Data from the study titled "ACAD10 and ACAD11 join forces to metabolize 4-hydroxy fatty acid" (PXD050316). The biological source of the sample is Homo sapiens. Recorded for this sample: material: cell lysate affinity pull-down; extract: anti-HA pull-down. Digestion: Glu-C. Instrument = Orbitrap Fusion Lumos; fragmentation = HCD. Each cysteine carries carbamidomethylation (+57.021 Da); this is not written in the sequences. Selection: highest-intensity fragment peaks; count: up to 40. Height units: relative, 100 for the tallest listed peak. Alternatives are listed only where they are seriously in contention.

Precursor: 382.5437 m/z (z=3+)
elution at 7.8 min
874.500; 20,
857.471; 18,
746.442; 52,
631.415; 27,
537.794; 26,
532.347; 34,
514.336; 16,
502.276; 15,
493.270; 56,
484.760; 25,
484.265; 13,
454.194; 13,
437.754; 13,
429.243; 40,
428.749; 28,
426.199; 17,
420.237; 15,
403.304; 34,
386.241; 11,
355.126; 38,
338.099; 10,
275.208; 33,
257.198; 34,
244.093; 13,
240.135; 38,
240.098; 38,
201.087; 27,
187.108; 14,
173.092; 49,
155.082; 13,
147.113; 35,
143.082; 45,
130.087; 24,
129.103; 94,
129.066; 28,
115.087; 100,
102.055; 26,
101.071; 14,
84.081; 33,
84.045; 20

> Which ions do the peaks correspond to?
147.113 (y1 +K) | 275.208 (y2 +K) | 403.304 (y3 +K) | 532.347 (y4 +E) | 631.415 (y5 +V) | 746.442 (y6 +D) | 874.500 (y7 +Q) | 437.754 (y7^2) | 502.276 (y8^2 +E) | 537.794 (y9^2 +A) | 143.082 (b2 +AA) | 129.103 (y1-H2O) | 130.087 (y1-NH3) | 257.198 (y2-H2O) | 514.336 (y4-H2O) | 857.471 (y7-NH3) | 428.749 (y7-H2O^2) | 429.243 (y7-NH3^2) | 493.270 (y8-H2O^2) | 115.087 (a2) | 173.092 (AE-CO internal) | 201.087 (AE internal) | 244.093 (QD internal) | 386.241 (EKK internal) | 84.045 (Imm-E-H2O) | 84.081 (Imm-K-NH3) | 101.071 (Imm-Q) | 102.055 (Imm-E)

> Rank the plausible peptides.
- AAEQDVEKKK, 99%

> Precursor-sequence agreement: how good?
We calculate m/z 382.5435, so the error is +0.4 ppm.

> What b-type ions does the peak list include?
b2.

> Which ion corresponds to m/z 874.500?
The signal at m/z 874.500 corresponds to y7, namely the last 7 residues (QDVEKKK), charge 1+.

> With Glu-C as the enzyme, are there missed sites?
The chain stayed uncut after E3 and E7, which makes 2.